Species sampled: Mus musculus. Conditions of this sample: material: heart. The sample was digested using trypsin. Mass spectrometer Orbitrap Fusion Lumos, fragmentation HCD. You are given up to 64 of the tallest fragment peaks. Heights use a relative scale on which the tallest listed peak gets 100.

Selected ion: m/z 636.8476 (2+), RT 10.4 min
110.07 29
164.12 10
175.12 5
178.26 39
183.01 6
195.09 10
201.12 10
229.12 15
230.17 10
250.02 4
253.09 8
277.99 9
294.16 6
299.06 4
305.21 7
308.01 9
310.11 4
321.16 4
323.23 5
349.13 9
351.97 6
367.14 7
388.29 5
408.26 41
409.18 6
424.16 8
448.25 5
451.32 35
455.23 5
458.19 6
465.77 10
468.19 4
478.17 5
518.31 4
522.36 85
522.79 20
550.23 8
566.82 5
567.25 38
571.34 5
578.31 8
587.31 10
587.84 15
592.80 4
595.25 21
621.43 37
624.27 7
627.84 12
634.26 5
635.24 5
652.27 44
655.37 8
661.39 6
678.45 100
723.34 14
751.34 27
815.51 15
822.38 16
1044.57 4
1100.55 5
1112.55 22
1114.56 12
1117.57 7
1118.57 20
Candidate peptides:
- VENDHGVAK[+304.2071], confident
Mods: a TMTpro tag on K9
Precursor mass error: +0.9 ppm
Cleavages seen: 8 of 8
Species: Mus musculus
Neutral mass: 1271.681 Da
Assignments: 110.07 (imm H), 195.09 (internal-HG), 201.12 (a2), 229.12 (b2), 253.09 (internal-DH), 294.16 (internal-HGV), 305.21 (tag ion), 310.11 (internal-DHG), 367.14 (internal-NDH), 408.26 (y5(2+)), 409.18 (internal-DHGV), 424.16 (internal-NDHG), 451.32 (y1), 458.19 (b4), 465.77 (y6(2+)), 522.36 (y2), 522.79 (y7(2+)), 567.25 (a5), 578.31 (y8-18(2+)), 587.31 (y8(2+)), 595.25 (b5), 621.43 (y3), 624.27 (a6), 627.84 (precursor-18(2+)), 634.26 (b6-18), 635.24 (b6-17), 652.27 (b6), 678.45 (y4), 723.34 (a7), 751.34 (b7), 815.51 (y5), 822.38 (b8), 1044.57 (y7)